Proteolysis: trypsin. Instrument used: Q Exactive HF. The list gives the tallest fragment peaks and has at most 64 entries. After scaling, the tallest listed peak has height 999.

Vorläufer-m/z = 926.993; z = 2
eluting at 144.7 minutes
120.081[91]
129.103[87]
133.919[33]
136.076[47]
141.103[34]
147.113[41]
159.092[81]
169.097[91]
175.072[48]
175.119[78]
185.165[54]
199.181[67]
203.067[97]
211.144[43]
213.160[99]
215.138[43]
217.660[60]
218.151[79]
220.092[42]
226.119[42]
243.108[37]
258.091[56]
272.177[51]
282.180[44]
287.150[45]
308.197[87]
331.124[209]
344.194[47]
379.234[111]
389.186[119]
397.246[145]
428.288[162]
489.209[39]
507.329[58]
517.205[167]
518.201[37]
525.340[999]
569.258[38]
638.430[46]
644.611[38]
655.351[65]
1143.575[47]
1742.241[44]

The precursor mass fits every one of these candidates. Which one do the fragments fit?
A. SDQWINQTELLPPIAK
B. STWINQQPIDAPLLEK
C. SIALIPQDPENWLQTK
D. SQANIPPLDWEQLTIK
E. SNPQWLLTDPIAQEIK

The answer is A, SDQWINQTELLPPIAK.

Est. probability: 0.99
Ion assignments: y1 (147.113), y2 (218.151), y4 (428.288), y5 (525.340), y6 (638.430), b2 (203.067), b3 (331.124), b4 (517.205), y1-H2O (129.103), a2 (175.072), a4 (489.209), int(LP) (211.144), int(NQ) (243.108), int(PIA) (282.180), int(LPP) (308.197), int(PPIA) (379.234), W immonium (159.092)